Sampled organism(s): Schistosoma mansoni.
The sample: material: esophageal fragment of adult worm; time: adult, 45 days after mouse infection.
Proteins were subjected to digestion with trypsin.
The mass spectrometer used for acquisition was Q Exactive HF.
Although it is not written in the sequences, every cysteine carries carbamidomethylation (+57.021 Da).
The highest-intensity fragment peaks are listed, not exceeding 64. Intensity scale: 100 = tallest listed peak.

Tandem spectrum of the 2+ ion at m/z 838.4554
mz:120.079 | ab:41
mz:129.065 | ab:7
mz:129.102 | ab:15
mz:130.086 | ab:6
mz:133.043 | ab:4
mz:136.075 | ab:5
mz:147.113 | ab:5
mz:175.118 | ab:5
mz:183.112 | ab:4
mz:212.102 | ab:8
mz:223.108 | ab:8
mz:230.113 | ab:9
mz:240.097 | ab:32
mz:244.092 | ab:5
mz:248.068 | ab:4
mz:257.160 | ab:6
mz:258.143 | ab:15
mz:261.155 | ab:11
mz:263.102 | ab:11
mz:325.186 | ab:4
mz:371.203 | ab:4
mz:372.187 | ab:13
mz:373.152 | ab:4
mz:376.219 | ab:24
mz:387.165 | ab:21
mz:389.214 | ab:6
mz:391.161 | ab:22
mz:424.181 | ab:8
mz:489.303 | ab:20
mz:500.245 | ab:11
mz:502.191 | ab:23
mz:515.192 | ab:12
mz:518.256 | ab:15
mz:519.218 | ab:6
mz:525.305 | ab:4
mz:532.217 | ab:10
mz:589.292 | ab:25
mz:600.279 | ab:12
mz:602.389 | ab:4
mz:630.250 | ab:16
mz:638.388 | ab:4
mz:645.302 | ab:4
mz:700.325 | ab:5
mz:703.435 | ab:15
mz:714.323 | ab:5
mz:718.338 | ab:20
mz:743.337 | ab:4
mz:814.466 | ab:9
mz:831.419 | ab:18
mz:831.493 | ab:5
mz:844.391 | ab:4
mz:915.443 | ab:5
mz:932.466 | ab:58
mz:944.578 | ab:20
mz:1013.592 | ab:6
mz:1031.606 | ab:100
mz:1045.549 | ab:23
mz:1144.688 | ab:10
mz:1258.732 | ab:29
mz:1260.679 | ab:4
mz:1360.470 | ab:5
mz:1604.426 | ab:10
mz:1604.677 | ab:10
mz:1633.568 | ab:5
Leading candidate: LGSCNISLQTLLTQK, probability 99%
Mods: only the fixed ones
Formula: C71H126N20O24S
Intensity explained: 38%
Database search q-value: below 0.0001
Protein match: C2 domain-containing protein (A0A5K4F3F5)
Location: 523-537
Precursor neutral mass: 1674.896 Da
Order not fixed by the main ion series: L1-S3, T13-Q14
Peak identities:
y1 +K	147.113
y3 +TQ	376.219
y4 +L	489.303
y5 +L	602.389
y6 +T	703.435
y7 +Q	831.493
y8 +L	944.578
y9 +S	1031.606
y10 +I	1144.688
y11 +N	1258.732
b3 +LGS	258.143
b5 +CN	532.217
b6 +I	645.302
y1-H2O	129.102
y1-NH3	130.086
y2-H2O	257.160
y7-NH3	814.466
y9-H2O	1013.592
b5-NH3	515.192
b7-H2O	714.323
immonium C(cam)	133.043